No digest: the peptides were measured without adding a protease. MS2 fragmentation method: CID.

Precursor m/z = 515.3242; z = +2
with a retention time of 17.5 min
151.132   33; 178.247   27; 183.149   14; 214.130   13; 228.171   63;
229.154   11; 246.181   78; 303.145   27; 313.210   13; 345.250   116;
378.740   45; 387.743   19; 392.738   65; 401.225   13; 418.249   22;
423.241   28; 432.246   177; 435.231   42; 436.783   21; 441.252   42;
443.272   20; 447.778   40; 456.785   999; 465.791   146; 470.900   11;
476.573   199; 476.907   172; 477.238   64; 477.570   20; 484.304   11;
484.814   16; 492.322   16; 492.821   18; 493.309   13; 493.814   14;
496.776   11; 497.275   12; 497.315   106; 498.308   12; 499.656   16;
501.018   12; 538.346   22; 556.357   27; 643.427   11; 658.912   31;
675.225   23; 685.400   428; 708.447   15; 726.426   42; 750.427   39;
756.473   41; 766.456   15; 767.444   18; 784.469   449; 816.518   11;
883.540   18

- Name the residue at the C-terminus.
  Valine, symbol V.

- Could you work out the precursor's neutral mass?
  A neutral mass of 1028.634 Da follows from (m/z − 1.00728) × 2.

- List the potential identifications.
  - GRTKLEVKV - 99%

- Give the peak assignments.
  456.785 b(8)++, 784.469 b(7), 685.400 b(6), 345.250 y(3), 246.181 y(2), 392.738 b(7)++, 228.171 y(2)-H2O, 756.473 a(7), 447.778 b(8)-H2O++, 556.357 b(5), 538.346 b(5)-H2O, 443.272 b(4), 767.444 b(7)-NH3, 766.456 b(7)-H2O, 214.130 b(2), 229.154 y(2)-NH3, 816.518 y(7)

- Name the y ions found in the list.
  y2, y3 and y7.

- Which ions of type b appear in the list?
  b2, b4, b5, b6, b7 and b8.

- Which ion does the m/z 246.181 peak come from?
  The peak at m/z 246.181 belongs to y(2), i.e. the last 2 residues (KV), charge 1+.